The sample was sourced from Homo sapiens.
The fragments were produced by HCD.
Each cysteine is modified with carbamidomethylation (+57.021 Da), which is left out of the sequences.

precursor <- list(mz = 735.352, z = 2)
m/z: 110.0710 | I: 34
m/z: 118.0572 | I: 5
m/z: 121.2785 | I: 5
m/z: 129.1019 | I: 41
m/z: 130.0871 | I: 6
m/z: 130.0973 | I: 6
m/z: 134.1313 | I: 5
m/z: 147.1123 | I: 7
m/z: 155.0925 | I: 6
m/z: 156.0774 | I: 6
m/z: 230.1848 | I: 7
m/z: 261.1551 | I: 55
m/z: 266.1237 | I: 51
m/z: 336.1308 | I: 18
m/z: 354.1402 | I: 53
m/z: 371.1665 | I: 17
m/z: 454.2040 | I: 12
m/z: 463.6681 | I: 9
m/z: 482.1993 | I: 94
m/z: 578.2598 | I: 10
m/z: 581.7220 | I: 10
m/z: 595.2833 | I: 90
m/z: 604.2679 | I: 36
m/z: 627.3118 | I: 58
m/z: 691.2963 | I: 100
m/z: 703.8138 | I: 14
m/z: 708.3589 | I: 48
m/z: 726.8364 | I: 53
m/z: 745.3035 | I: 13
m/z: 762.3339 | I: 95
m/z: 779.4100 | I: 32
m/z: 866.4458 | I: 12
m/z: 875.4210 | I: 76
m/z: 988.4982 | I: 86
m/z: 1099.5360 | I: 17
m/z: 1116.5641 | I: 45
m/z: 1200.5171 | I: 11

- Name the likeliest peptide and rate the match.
  TDHQLLASGGNDNK, 99%

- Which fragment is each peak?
  110.0710 immonium H
129.1019 y_1-18
130.0871 y_1-17
147.1123 y_1
261.1551 y_2
266.1237 int HQ
336.1308 b_3-18
354.1402 b_3
454.2040 a_4
482.1993 b_4
578.2598 b_5-17
595.2833 b_5
604.2679 y_6
627.3118 y_12(2+)
691.2963 y_7
708.3589 b_6
726.8364 prec-17(2+)
745.3035 y_8-17
762.3339 y_8
779.4100 b_7
875.4210 y_9
988.4982 y_10
1099.5360 y_11-17
1116.5641 y_11